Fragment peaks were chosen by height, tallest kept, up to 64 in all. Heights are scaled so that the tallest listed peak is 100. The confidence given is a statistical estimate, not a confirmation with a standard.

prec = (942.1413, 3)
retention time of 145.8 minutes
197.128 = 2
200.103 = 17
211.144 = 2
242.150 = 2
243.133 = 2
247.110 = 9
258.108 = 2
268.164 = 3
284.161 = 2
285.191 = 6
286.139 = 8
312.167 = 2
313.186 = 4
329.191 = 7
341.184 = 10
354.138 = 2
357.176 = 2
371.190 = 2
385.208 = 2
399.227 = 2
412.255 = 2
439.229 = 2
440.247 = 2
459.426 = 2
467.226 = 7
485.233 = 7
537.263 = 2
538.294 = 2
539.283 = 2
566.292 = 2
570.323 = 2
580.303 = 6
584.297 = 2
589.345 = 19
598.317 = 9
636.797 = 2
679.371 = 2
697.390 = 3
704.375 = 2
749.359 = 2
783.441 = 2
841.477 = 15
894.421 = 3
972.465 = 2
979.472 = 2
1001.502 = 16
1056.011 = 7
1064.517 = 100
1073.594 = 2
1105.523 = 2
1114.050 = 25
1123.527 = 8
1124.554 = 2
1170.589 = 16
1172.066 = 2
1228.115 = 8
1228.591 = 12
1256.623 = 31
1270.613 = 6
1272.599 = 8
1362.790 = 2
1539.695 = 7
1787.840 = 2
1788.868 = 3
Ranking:
1. GAALGDLVPSRPPSFSPC(+71.04)PAEDLFPGR 0.75
Observed mass: 2823.402 Da
Ions assigned: 329.191 y3 | 589.345 y5 | 704.375 y6 | 1001.502 y9 | 1272.599 y11 | 636.797 y11 2+ | 1787.840 y16 | 894.421 y16 2+ | 972.465 y17 2+ | 1064.517 y19 2+ | 1114.050 y20 2+ | 1170.589 y21 2+ | 1228.115 y22 2+ | 1256.623 y23 2+ | 200.103 b3 | 313.186 b4 | 485.233 b6 | 598.317 b7 | 697.390 b8 | 312.167 y3-NH3 | 1056.011 y19-NH3 2+ | 1105.523 y20-NH3 2+ | 467.226 b6-H2O | 580.303 b7-H2O | 679.371 b8-H2O | 285.191 a4 | 570.323 a7 | 197.128 internal VP | 242.150 internal ALG | 284.161 internal VPS | 286.139 internal LGD | 357.176 internal ALGD | 385.208 internal GDLV

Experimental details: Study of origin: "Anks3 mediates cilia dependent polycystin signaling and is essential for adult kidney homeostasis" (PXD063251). Material from Mus musculus was analysed. Conditions of this sample: strain: Pkd1 flox/flox; Pax8rtTA; TetOCre; material: primary kidney cell culture; extract: anti-Anks3 immunoprecipitate, 75 kDa gel band. Proteolysis: trypsin. The instrument in this experiment was Q Exactive Plus.